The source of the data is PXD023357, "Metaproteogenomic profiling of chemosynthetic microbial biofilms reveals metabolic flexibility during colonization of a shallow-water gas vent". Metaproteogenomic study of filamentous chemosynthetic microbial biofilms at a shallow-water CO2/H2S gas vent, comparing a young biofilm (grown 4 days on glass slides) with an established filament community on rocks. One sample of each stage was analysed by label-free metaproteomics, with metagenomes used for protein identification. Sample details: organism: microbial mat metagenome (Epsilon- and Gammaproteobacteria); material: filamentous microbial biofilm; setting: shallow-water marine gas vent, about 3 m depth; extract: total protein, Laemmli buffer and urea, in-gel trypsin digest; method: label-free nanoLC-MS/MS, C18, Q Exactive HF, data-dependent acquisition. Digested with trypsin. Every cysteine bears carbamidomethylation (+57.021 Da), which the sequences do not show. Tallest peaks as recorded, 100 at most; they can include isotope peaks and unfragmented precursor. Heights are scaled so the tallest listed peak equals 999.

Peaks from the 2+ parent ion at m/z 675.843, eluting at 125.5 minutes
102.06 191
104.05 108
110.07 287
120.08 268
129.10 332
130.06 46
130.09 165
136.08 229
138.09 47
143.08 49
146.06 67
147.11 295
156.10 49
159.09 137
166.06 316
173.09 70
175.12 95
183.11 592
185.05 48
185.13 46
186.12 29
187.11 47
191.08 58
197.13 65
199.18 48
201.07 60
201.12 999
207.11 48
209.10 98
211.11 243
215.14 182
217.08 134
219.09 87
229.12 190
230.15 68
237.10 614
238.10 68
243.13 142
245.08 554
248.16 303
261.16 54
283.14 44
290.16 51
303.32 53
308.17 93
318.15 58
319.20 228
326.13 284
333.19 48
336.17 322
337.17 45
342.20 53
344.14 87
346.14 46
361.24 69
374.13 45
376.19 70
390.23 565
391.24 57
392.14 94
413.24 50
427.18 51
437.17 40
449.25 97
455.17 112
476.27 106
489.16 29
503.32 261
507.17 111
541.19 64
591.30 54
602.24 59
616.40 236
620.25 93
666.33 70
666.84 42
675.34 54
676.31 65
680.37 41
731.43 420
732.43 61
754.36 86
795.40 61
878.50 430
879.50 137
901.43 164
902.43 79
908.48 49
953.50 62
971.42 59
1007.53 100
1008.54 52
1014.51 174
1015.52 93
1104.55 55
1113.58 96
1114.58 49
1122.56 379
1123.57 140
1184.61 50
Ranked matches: no confident match
Neutral mass: 1349.671 Da